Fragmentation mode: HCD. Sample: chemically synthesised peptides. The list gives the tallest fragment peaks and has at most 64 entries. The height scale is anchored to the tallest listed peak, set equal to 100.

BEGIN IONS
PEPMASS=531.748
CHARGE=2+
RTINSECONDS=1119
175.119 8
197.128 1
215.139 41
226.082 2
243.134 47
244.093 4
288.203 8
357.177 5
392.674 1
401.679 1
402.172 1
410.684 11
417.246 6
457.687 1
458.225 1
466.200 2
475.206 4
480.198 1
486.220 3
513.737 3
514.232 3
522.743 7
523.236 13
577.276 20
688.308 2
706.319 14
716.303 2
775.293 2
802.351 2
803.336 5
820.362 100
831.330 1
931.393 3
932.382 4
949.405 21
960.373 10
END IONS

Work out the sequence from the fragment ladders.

Precursor: m/z 531.748; charge: 2+; neutral mass: 1061.481 Da.

The y ions, taken from the C-terminus, build up from water plus a proton (19.018):
y1 175.119: +156.101 = R
y2 288.203: +113.084 = L/I
y3 417.246: +129.043 = E
y4 577.276: +160.030 = C(+57.02)
y5 706.319: +129.043 = E
y6 820.362: +114.043 = N
y7 949.405: +129.043 = E
From the end of the y ladder to the whole peptide (MH+): 113.08 = L/I

b ions: N-terminus first, starting mass one proton (1.007):
b2 243.134: +242.127 = a gap that may be E + L/I, or K + N (this step gives no order)
b3 357.177: +114.043 = N
b4 486.220: +129.043 = E
b6 775.293: +289.073 = a gap that may be C(+57.02) + E (this step gives no order)
(MH+ - H2O) less the final b ion: 269.19 = a gap that may be L/I + R (this step gives no order)

Result: LENEC[Carbamidomethyl]EIR, 1061.481 Da (calculated). Note that the steps do not separate L from I.

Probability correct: 99%
Peak labels: 175.119 -> y1, 288.203 -> y2, 417.246 -> y3, 577.276 -> y4, 706.319 -> y5, 820.362 -> y6, 410.684 -> y6(2+), 949.405 -> y7, 475.206 -> y7(2+), 243.134 -> b2, 357.177 -> b3, 486.220 -> b4, 775.293 -> b6, 688.308 -> y5-18, 802.351 -> y6-18, 803.336 -> y6-17, 401.679 -> y6-18(2+), 402.172 -> y6-17(2+), 931.393 -> y7-18, 932.382 -> y7-17, 466.200 -> y7-18(2+), 215.139 -> a2, 458.225 -> a4, 522.743 -> parent-18(2+), 523.236 -> parent-17(2+), 226.082 -> internal-EN-18, 244.093 -> internal-EN